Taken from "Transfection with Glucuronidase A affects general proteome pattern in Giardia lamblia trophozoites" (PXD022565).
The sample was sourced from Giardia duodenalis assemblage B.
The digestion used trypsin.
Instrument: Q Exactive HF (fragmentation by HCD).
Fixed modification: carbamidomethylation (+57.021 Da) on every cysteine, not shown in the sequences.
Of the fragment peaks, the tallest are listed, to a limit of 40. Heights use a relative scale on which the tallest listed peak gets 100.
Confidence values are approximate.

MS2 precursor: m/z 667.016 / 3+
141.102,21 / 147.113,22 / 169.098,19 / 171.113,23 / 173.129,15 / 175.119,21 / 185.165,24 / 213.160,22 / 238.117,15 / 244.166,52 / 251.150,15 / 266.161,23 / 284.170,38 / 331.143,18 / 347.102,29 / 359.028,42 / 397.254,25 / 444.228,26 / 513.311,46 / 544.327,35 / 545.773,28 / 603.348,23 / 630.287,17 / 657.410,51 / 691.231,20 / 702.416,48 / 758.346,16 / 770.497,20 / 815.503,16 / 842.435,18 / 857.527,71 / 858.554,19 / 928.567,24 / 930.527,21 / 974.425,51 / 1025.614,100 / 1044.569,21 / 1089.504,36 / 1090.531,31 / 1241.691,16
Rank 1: IGICGEQTDPASILFLHK [firm]
Modified residues: only the fixed ones; Chemical formula: C89H143N23O27S; Calculated mass: 1998.0244 Da; Matched intensity: 60%; Backbone bonds with an ion: 13 of 17; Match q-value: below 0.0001; Organism: Giardia duodenalis; Stretches of unproven order: I1-G2, I3-C4, G5-E6, T8-D9
Annotation: 147.11 -> y(1), 284.17 -> y(2), 397.25 -> y(3), 544.33 -> y(4), 657.41 -> y(5), 770.50 -> y(6), 857.53 -> y(7), 928.57 -> y(8), 1025.61 -> y(9), 513.31 -> y(9) 2+, 1241.69 -> y(11), 171.11 -> b(2), 444.23 -> b(4), 630.29 -> b(6), 758.35 -> b(7), 974.43 -> b(9), 266.16 -> y(2)-H2O, 141.10 -> PA-CO internal, 169.10 -> PA internal, 251.15 -> LH internal, 331.14 -> GIC internal, 347.10 -> CGE internal
Likely co-fragmented peptide: AAFNDIVVELSR, 2+, precursor 667.36. Ions: 175.12 -> y(1), 603.35 -> y(5), 702.42 -> y(6), 815.50 -> y(7), 930.53 -> y(8), 1044.57 -> y(9)